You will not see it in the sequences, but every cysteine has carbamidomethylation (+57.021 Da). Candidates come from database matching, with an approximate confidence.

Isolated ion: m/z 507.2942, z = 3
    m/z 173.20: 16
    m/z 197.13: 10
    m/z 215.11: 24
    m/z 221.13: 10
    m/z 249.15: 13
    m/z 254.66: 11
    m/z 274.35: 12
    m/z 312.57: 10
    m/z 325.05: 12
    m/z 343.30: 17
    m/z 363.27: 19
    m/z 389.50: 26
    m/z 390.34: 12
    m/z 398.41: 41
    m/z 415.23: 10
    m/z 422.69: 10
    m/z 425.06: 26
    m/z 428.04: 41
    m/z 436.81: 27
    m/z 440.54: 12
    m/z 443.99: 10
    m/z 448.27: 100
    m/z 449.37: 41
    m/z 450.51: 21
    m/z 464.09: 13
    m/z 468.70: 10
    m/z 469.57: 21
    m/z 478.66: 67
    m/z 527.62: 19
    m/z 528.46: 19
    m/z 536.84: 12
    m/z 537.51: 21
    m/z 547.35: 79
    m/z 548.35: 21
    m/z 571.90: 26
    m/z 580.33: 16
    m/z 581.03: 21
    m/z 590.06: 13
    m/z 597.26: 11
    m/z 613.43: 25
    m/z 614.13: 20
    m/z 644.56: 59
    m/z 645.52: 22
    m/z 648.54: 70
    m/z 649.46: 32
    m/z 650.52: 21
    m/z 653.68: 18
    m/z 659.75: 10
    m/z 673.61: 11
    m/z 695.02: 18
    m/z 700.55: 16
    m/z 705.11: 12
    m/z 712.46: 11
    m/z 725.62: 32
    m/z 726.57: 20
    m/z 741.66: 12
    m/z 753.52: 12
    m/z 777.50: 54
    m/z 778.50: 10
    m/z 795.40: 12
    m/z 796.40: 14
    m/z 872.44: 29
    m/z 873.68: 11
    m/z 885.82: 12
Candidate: LTKPLTAFTVCLR [99%]
Modifications: only the fixed ones
Explained intensity: 45%
Cleavages seen: 7 of 12
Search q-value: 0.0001
Stretches of unproven order: L1-T2, P4-A7, C11-L12
Peak identities:
    m/z 173.20: 16 <?>
    m/z 197.13: 10 <b2-18>
    m/z 215.11: 24 <b2>
    m/z 221.13: 10 <?>
    m/z 249.15: 13 <?>
    m/z 254.66: 11 <?>
    m/z 274.35: 12 <y4^2>
    m/z 312.57: 10 <?>
    m/z 325.05: 12 <?>
    m/z 343.30: 17 <b3>
    m/z 363.27: 19 <b7^2>
    m/z 389.50: 26 <?>
    m/z 390.34: 12 <?>
    m/z 398.41: 41 <y6^2>
    m/z 415.23: 10 <?>
    m/z 422.69: 10 <?>
    m/z 425.06: 26 <?>
    m/z 428.04: 41 <b8-18^2>
    m/z 436.81: 27 <b8^2>
    m/z 440.54: 12 <?>
    m/z 443.99: 10 <?>
    m/z 448.27: 100 <y3>
    m/z 449.37: 41 <y3 isotope>
    m/z 450.51: 21 <?>
    m/z 464.09: 13 <?>
    m/z 468.70: 10 <?>
    m/z 469.57: 21 <?>
    m/z 478.66: 67 <?>
    m/z 527.62: 19 <?>
    m/z 528.46: 19 <?>
    m/z 536.84: 12 <b10^2>
    m/z 537.51: 21 <?>
    m/z 547.35: 79 <y4>
    m/z 548.35: 21 <y4 isotope>
    m/z 571.90: 26 <?>
    m/z 580.33: 16 <?>
    m/z 581.03: 21 <?>
    m/z 590.06: 13 <?>
    m/z 597.26: 11 <?>
    m/z 613.43: 25 <?>
    m/z 614.13: 20 <?>
    m/z 644.56: 59 <?>
    m/z 645.52: 22 <?>
    m/z 648.54: 70 <y5>
    m/z 649.46: 32 <y5 isotope>
    m/z 650.52: 21 <?>
    m/z 653.68: 18 <y11^2>
    m/z 659.75: 10 <?>
    m/z 673.61: 11 <b12^2>
    m/z 695.02: 18 <?>
    m/z 700.55: 16 <?>
    m/z 705.11: 12 <?>
    m/z 712.46: 11 <?>
    m/z 725.62: 32 <b7>
    m/z 726.57: 20 <b7 isotope>
    m/z 741.66: 12 <?>
    m/z 753.52: 12 <?>
    m/z 777.50: 54 <?>
    m/z 778.50: 10 <?>
    m/z 795.40: 12 <y6>
    m/z 796.40: 14 <?>
    m/z 872.44: 29 <b8>
    m/z 873.68: 11 <?>
    m/z 885.82: 12 <?>

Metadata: Organism(s): Sus scrofa domesticus. Conditions of this sample: strain: Pietrain; material: epididymal spermatozoa; health: mature fertile; fraction: gel band 14; extract: SDS extraction, SDS-PAGE in-gel tryptic digest. The protease here was trypsin. Data were collected with CID fragmentation on LTQ Orbitrap Velos. Expect fragment mass errors of up to 0.5 m/z.